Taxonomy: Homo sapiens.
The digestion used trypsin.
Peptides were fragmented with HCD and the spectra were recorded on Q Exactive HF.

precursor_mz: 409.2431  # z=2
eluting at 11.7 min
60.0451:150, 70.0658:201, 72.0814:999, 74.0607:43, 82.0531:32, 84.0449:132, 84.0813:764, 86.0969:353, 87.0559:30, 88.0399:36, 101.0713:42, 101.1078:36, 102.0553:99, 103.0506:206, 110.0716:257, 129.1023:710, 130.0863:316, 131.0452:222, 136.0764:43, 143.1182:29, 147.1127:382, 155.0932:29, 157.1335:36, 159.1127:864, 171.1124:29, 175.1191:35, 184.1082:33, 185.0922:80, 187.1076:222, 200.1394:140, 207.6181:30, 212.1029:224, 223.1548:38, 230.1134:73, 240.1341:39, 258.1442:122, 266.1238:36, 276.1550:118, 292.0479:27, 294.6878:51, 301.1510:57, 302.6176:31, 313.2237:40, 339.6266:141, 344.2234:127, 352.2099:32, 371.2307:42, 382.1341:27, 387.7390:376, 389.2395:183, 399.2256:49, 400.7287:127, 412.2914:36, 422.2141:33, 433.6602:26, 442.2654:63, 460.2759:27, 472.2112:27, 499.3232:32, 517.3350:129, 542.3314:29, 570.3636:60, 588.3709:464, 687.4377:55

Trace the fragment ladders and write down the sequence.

With a charge of 2+, the precursor at m/z 409.2431 amounts to 816.472 Da as a neutral molecule.

y ladder, starting at 19.018 for water plus a proton, read from the C-terminus:
y1 147.1127: +128.0949 = K
y2 276.1550: +129.0423 = E
y3 389.2395: +113.0845 = L/I
y4 517.3350: +128.0955 = K
y5 588.3709: +71.0359 = A
y6 687.4377: +99.0668 = V
From the last y ion up to MH+: 130.04 = S with the terminal +43.01

From a start of one proton (1.007), the b ions read from the N-terminal end:
b1 131.0452: +130.0379 = S with the terminal +43.01
b2 230.1134: +99.0682 = V
b3 301.1510: +71.0376 = A
b5 542.3314: +241.1804 = a gap that may be K + L/I (this step gives no order)
From the final b ion to the whole peptide (MH+ minus water): 257.14 = a gap that may be E + K, or R + T (this step gives no order)

The peptide comes out as [Carbamyl]-SVAKLEK, calculated mass 816.471 Da. The ladders do not distinguish L from I.

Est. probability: 90%
Labelled peaks: 60.0451 (Imm-S), 72.0814 (Imm-V), 84.0449 (Imm-E-H2O), 84.0813 (Imm-K-NH3), 86.0969 (Imm-L/I), 101.1078 (Imm-K), 102.0553 (Imm-E), 103.0506 (a1), 129.1023 (y1-H2O), 130.0863 (y1-NH3), 131.0452 (b1), 143.1182 (int. VA-CO), 147.1127 (y1), 171.1124 (int. VA), 200.1394 (int. AK), 212.1029 (b2-H2O), 230.1134 (b2), 258.1442 (y2-H2O), 276.1550 (y2), 294.6878 (y5²⁺), 301.1510 (b3), 313.2237 (int. AKL), 344.2234 (y6²⁺), 371.2307 (y3-H2O), 389.2395 (y3), 400.7287 (parent-NH3²⁺), 412.2914 (int. VAKL), 442.2654 (int. AKLE), 499.3232 (y4-H2O), 517.3350 (y4), 542.3314 (b5), 570.3636 (y5-H2O), 588.3709 (y5), 687.4377 (y6)